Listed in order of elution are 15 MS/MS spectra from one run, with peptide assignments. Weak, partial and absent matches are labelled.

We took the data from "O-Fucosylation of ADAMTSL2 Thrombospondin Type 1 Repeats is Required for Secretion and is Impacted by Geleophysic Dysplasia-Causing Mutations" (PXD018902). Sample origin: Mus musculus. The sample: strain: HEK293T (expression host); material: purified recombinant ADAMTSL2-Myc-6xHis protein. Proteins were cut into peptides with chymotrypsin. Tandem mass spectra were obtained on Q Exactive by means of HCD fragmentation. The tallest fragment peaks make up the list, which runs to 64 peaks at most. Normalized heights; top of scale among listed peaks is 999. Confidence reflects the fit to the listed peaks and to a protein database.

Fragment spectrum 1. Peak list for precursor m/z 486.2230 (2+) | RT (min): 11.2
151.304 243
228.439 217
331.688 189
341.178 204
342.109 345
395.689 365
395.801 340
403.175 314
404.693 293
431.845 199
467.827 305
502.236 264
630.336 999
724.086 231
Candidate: MRDVKC(cam)Y
ID confidence: very high
Competing matches: none found
PTMs: carbamidomethylation on C6
Elemental formula: C40H66N12O12S2
Source protein: ADAMTS-like protein 2 (Adamtsl2, Q7TSK7)
Fragment assignments:
- 342.11: y2
- 403.18: b3
- 502.24: b4
- 630.34: b5
- 395.69: b6^2

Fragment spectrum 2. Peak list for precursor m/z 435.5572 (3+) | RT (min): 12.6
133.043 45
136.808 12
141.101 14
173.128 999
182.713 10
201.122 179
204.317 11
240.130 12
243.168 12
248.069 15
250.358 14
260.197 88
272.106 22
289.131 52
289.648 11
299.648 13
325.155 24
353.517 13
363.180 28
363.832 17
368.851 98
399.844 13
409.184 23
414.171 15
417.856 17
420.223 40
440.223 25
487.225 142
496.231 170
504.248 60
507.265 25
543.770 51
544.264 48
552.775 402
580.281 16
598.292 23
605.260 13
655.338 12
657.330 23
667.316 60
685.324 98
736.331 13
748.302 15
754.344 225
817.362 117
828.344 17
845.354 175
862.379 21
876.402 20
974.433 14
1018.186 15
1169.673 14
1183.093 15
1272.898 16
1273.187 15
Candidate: TVPARDGTSC(cam)KL
ID confidence: high
Competing matches: none found
PTMs: carbamidomethylation on C10
Elemental formula: C53H93N17O19S
Source protein: ADAMTS-like protein 2 (Adamtsl2, Q7TSK7)
Fragment assignments:
- 260.20: y2
- 420.22: y3
- 504.25: y9^2
- 552.78: y10^2
- 368.85: y10^3
- 201.12: b2
- 243.17: y2-17
- 543.77: y10-18^2
- 544.26: y10-17^2
- 173.13: a2
- 248.07: int. SC(cam)
- 289.13: int. C(cam)K
- 440.22: int. PARD
- 598.29: int. PARDGT
- 133.04: imm C(cam)

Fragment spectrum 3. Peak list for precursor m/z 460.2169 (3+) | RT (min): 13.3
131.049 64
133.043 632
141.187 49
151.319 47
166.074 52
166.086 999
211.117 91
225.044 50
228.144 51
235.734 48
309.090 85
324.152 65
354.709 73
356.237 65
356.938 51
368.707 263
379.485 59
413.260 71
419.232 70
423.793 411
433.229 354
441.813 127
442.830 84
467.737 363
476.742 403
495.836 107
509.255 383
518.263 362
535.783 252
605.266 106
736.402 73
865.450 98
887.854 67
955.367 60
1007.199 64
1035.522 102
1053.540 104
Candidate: ARK(cam)PPEESTC(cam)F
ID confidence: low
Competing matches: ARKPPE(cam)ESTC(cam)F - very low
Fragment assignments under the best match:
- 166.09: y1
- 228.14: b2
- 413.26: b3
- 736.40: b6
- 368.71: b6^2
- 865.45: b7
- 433.23: b7^2
- 476.74: b8^2
- 211.12: b2-17
- 467.74: b8-18^2
- 1035.52: b9-18
- 518.26: b9-18^2
- 324.15: int. PPE
- 133.04: imm C(cam)

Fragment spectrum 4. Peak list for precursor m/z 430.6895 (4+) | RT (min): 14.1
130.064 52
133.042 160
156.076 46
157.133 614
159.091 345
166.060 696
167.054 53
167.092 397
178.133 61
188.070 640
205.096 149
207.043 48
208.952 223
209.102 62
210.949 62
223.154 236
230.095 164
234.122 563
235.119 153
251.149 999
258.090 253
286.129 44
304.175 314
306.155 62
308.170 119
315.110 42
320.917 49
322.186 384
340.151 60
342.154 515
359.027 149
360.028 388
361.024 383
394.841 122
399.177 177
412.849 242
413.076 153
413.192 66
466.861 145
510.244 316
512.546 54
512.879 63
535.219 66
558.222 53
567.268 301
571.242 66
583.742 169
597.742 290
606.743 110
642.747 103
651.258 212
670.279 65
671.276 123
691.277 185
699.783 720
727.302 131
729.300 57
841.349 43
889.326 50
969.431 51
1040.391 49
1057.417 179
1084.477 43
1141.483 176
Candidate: AIHPC(cam)GDK(cam)NC(cam)PAHW
ID confidence: low
Competing matches: AIHPC(cam)GDKNC(cam)PAH(cam)W - very low; AIHPC(cam)GD(cam)KNC(cam)PAHW - very low
Fragment assignments under the best match:
- 205.10: y1
- 342.15: y2
- 413.19: y3
- 510.24: y4
- 670.28: y5
- 969.43: y7
- 1141.48: y9
- 571.24: y9^2
- 651.26: y10^2
- 699.78: y11^2
- 466.86: y11^3
- 512.55: y12^3
- 322.19: b3
- 642.75: y10-17^2
- 691.28: y11-17^2
- 304.18: b3-18
- 157.13: a2
- 306.16: int. PAH
- 315.11: int. PC(cam)G
- 729.30: int. PC(cam)GDK(cam)N
- 133.04: imm C(cam)
- 159.09: imm W
- 512.88: y12^3+i

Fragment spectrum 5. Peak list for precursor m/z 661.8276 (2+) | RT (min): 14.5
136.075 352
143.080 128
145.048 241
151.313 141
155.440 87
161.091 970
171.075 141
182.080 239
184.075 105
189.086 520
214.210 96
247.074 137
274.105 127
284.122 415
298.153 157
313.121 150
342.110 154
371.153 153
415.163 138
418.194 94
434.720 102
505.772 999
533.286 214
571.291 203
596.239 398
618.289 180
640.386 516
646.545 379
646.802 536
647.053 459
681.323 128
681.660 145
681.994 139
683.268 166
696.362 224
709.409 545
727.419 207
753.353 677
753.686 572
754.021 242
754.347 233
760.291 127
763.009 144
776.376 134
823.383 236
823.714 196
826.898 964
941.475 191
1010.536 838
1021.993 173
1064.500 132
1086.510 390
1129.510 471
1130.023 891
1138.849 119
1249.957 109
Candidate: ARKQGVSPADMY
ID confidence: high
Competing matches: none found
PTMs: none
Elemental formula: C56H91N17O18S
Source protein: ADAMTS-like protein 2 (Adamtsl2, Q7TSK7)
Fragment assignments:
- 182.08: y1
- 313.12: y2
- 596.24: y5
- 683.27: y6
- 640.39: b6
- 727.42: b7
- 1010.54: b10
- 505.77: b10^2
- 571.29: b11^2
- 709.41: b7-18
- 284.12: int. PAD
- 371.15: int. SPAD
- 415.16: int. PADM
- 136.08: imm Y

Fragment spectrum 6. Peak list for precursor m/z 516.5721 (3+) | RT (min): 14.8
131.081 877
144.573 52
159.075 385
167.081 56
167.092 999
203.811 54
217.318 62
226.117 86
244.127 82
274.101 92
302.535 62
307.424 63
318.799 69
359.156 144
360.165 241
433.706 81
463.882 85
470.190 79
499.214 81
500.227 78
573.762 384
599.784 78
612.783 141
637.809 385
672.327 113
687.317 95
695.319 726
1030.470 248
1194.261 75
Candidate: SADKDDREISAH(cam)F
ID confidence: low
Competing matches: none found
Fragment assignments:
- 360.17: y2
- 573.76: y9^2
- 637.81: y10^2
- 695.32: y11^2
- 463.88: y11^3
- 159.08: b2
- 274.10: b3
- 1030.47: b9
- 500.23: y4-18
- 499.21: b5-18
- 131.08: a2
- 244.13: int. DK
- 359.16: int. DKD

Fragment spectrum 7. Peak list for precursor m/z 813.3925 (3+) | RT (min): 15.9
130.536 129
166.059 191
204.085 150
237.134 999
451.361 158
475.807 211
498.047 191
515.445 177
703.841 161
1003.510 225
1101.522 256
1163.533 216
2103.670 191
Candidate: VHISSKPC(cam)DLHC(cam)STVDGQRQL via the M+1 peak
ID confidence: low
Competing matches: none found
Fragment assignments:
- 1003.51: y9
- 1163.53: y10
- 237.13: b2

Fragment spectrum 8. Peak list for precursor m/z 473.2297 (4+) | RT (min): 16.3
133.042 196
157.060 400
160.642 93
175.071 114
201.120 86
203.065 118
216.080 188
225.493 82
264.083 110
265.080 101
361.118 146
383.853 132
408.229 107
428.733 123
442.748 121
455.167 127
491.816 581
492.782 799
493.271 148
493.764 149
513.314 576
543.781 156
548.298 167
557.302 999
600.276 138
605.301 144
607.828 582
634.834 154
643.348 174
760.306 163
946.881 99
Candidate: SDLC(cam)EATEAVRPEERK
ID confidence: high
Competing matches: none found
PTMs: carbamidomethylation on C4
Elemental formula: C76H128N24O30S
Source protein: ADAMTS-like protein 2 (Adamtsl2, Q7TSK7)
Fragment assignments:
- 492.78: y8^2
- 557.30: y9^2
- 607.83: y10^2
- 643.35: y11^2
- 203.07: b2
- 548.30: y9-18^2
- 634.83: y11-17^2
- 175.07: a2
- 361.12: int. C(cam)EA
- 133.04: imm C(cam)

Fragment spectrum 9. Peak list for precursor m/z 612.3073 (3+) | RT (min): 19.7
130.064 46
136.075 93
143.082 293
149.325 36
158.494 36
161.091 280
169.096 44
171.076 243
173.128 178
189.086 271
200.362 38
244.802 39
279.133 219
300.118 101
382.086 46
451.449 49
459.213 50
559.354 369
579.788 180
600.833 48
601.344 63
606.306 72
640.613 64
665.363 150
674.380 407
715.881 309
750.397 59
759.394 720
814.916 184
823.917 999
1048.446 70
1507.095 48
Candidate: STESTERQELDSARLL
ID confidence: very high
Competing matches: none found
PTMs: none
Elemental formula: C74H127N23O31
Source protein: ADAMTS-like protein 2 (Adamtsl2, Q7TSK7)
Fragment assignments:
- 559.35: y5
- 674.38: y6
- 600.83: y10^2
- 665.36: y11^2
- 715.88: y12^2
- 759.39: y13^2
- 823.92: y14^2
- 189.09: b2
- 1048.45: b9
- 750.40: y13-18^2
- 814.92: y14-18^2
- 171.08: b2-18
- 300.12: b3-18
- 161.09: a2
- 606.31: prec-18^3

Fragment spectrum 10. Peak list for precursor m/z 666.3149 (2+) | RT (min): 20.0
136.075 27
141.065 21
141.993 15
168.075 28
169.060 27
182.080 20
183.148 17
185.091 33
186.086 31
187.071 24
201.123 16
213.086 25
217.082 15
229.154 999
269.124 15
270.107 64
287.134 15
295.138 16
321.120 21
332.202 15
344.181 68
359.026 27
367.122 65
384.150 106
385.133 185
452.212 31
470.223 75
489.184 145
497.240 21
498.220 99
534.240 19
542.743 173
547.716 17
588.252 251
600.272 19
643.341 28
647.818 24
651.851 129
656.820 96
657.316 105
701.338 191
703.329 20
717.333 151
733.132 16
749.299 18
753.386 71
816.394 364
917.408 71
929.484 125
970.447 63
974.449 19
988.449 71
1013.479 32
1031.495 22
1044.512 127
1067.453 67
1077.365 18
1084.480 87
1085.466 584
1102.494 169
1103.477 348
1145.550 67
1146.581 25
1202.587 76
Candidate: QGTDIVRGC(cam)DPL via the M+1 peak
ID confidence: high
Competing matches: Q(deam)GTDIVRGC(cam)DPL - very low
PTMs: carbamidomethylation on C9
Elemental formula: C54H91N17O20S
Source protein: ADAMTS-like protein 2 (Adamtsl2, Q7TSK7)
Fragment assignments under the best match:
- 229.15: y2
- 344.18: y3
- 717.33: y6
- 816.39: y7
- 929.48: y8
- 1044.51: y9
- 1145.55: y10
- 1202.59: y11
- 186.09: b2
- 287.13: b3
- 1102.49: b10
- 600.27: b11^2
- 168.08: b2-18
- 169.06: b2-17
- 269.12: b3-18
- 270.11: b3-17
- 384.15: b4-18
- 385.13: b4-17
- 497.24: b5-18
- 498.22: b5-17
- 753.39: b7-17
- 970.45: b9-17
- 1084.48: b10-18
- 1085.47: b10-17
- 542.74: b10-18^2
- 656.82: prec-18^2
- 657.32: prec-17^2
- 185.09: int. DP-28
- 213.09: int. DP
- 217.08: int. TD
- 489.18: int. RGC(cam)D

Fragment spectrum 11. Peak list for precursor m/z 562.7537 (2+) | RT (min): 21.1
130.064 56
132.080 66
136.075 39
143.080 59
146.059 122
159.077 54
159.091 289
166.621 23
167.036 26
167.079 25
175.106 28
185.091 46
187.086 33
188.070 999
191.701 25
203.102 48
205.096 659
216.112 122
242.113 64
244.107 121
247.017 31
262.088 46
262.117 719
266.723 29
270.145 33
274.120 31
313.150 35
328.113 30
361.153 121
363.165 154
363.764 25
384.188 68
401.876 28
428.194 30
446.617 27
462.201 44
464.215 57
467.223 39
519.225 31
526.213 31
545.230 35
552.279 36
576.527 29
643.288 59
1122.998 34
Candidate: AAGTTC(cam)VTTGW
ID confidence: very high
Competing matches: none found
PTMs: carbamidomethylation on C6
Elemental formula: C47H73N13O17S
Source protein: Chymotrypsinogen A (P00766)
Fragment assignments:
- 205.10: y1
- 262.12: y2
- 363.17: y3
- 464.22: y4
- 143.08: b2
- 187.09: y1-18
- 244.11: y2-18
- 384.19: b5-18
- 643.29: b7-18
- 159.08: int. GT
- 175.11: int. TT-28
- 185.09: int. TT-18
- 203.10: int. TT
- 361.15: int. TC(cam)V
- 462.20: int. TTC(cam)V
- 159.09: imm W

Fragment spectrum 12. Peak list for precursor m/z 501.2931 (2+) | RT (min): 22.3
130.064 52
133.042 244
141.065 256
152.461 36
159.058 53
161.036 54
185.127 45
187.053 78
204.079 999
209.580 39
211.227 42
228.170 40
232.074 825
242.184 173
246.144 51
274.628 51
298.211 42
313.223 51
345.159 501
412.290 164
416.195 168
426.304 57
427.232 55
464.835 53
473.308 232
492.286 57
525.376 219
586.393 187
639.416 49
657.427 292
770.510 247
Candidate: C(cam)ALAIKVNL
ID confidence: very high
Competing matches: none found
PTMs: carbamidomethylation on C1
Elemental formula: C44H80N12O12S
Source protein: ADAMTS-like protein 2 (Adamtsl2, Q7TSK7)
Fragment assignments:
- 246.14: y2
- 473.31: y4
- 586.39: y5
- 657.43: y6
- 770.51: y7
- 232.07: b2
- 345.16: b3
- 416.20: b4
- 427.23: b8-17^2
- 133.04: a1
- 204.08: a2
- 492.29: prec-18^2
- 185.13: int. AL
- 228.17: int. KV
- 242.18: int. IK
- 298.21: int. LAI
- 313.22: int. AIK
- 412.29: int. AIKV
- 426.30: int. LAIK

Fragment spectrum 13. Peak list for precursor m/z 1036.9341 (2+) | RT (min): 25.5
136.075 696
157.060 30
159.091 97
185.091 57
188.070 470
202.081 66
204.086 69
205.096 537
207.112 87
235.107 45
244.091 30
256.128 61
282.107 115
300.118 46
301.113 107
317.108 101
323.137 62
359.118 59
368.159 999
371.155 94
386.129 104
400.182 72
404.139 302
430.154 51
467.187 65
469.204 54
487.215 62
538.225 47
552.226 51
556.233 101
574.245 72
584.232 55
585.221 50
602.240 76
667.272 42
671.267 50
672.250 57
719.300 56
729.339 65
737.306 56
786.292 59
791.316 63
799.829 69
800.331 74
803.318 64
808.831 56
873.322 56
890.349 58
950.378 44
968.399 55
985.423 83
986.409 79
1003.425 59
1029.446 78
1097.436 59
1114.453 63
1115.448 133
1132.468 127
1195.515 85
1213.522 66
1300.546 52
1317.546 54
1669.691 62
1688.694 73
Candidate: SDNSPTSNSLEGGADTTAYW
ID confidence: very high
Competing matches: none found
PTMs: none
Elemental formula: C86H125N23O37
Source protein: ADAMTS-like protein 2 (Adamtsl2, Q7TSK7)
Fragment assignments:
- 205.10: y1
- 368.16: y2
- 317.11: b3
- 404.14: b4
- 602.24: b6
- 803.32: b8
- 890.35: b9
- 1003.43: b10
- 1132.47: b11
- 1317.55: b14
- 386.13: b4-18
- 584.23: b6-18
- 671.27: b7-18
- 672.25: b7-17
- 786.29: b8-17
- 873.32: b9-17
- 985.42: b10-18
- 986.41: b10-17
- 1114.45: b11-18
- 1115.45: b11-17
- 1688.69: b18-17
- 574.25: a6
- 185.09: int. SP
- 202.08: int. NS
- 207.11: int. AY-28
- 235.11: int. AY
- 244.09: int. EGG
- 301.11: int. GGAD
- 400.18: int. NSPT
- 487.22: int. PTSNS
- 136.08: imm Y
- 159.09: imm W

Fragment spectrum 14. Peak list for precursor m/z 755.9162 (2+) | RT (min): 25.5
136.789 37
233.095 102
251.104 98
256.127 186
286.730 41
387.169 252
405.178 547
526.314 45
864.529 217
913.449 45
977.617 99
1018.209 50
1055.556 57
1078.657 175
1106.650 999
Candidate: VPRAILVDLEPGTM
ID confidence: high
Competing matches: none found
PTMs: none
Elemental formula: C67H115N17O20S
Fragment assignments:
- 251.10: y2
- 405.18: y4
- 864.53: b8
- 977.62: b9
- 1106.65: b10
- 233.10: y2-18
- 387.17: y4-18
- 1078.66: a10
- 256.13: int. PGT

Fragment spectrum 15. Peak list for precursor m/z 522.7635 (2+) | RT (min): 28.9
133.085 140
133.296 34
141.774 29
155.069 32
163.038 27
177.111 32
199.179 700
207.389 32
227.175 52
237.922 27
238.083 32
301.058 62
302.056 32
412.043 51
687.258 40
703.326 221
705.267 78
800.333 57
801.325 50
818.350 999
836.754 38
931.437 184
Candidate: none found